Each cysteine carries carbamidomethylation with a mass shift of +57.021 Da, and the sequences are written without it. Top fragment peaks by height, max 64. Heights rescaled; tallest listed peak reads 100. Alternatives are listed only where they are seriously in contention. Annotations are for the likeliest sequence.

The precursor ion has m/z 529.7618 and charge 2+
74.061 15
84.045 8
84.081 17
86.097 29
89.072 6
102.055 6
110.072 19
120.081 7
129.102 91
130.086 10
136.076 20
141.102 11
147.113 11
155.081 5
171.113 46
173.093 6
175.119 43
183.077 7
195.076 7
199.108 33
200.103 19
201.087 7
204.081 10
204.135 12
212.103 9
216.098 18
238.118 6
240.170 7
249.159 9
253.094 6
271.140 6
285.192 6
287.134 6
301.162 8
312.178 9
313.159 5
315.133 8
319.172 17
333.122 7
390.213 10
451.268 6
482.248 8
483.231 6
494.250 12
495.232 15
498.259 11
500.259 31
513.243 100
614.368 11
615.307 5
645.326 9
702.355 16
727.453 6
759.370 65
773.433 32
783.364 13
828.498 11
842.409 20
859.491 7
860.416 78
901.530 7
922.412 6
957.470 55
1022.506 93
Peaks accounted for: y1 +R (175.119); y2 +H (312.178); y3 +W (498.259); y4 +F (645.326); y6 +GG (759.370); y7 +T (860.416); y8 +P (957.470); b2 +TP (199.108); y7-H2O (842.409); a1 (74.061); a2 (171.113); int(TGG) (216.098); imm H (110.072); imm F (120.081)
Assignment: TPTGGFWHR
Confidence in the match: high
Molecular formula: C49H67N15O12; Bonds covered: 7 of 8; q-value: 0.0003; Order not fixed by the main ion series: none

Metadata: The specimen is from Verticillium dahliae JR2. Experimental condition: strain: JR2; material: mycelium; medium: simulated xylem medium; time: 2 days; extract: GFP pull-down eluate. The proteins underwent trypsin digestion. The instrument was Q Exactive HF. Processing: isotope clusters collapsed and converted to charge 1; other peaks left as measured.